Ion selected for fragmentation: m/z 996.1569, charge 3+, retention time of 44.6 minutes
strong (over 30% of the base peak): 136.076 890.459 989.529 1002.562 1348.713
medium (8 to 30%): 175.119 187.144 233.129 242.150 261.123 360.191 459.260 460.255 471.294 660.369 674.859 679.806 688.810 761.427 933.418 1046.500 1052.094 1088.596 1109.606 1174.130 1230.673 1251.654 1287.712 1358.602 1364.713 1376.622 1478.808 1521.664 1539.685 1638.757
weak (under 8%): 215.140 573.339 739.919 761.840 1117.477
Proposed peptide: LQYFDHEINESYVPYVVETSIGLDR (near certain)
Modifications: none | Molecular formula: C136H200N32O44 | Calculated mass: 2985.4396 Da | Error: +3.1 ppm | Cleavages seen: 15 of 24 | Source protein: Glycine--tRNA ligase (glyQS, F0RFH7) | Location: 355-379 | Species: Cellulophaga lytica | Measured neutral mass: 2985.449 Da
Fragment assignments: 136.076 = imm. Y; 175.119 = y1; 233.129 = internal PY-CO; 242.150 = b2; 261.123 = internal PY; 360.191 = internal YVP; 459.260 = internal VPYV; 460.255 = y4; 573.339 = y5; 660.369 = y6; 674.859 = y12++; 679.806 = b11-H2O++; 688.810 = b11++; 761.427 = y7; 761.840 = b12-NH3++; 890.459 = y8; 933.418 = b7; 989.529 = y9; 1046.500 = b8; 1088.596 = y10; 1251.654 = y11; 1348.713 = y12; 1358.602 = b11-H2O; 1376.622 = b11; 1521.664 = b12-H2O; 1539.685 = b12; 1638.757 = b13

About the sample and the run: The study covers Cellulophaga lytica and Pseudosulfitobacter pseudonitzschiae. Sample conditions: material: cells from agar colonies; medium: RMAR agar (1.2% agar). Cleaved with trypsin. Acquisition: HCD on Orbitrap Exploris 480.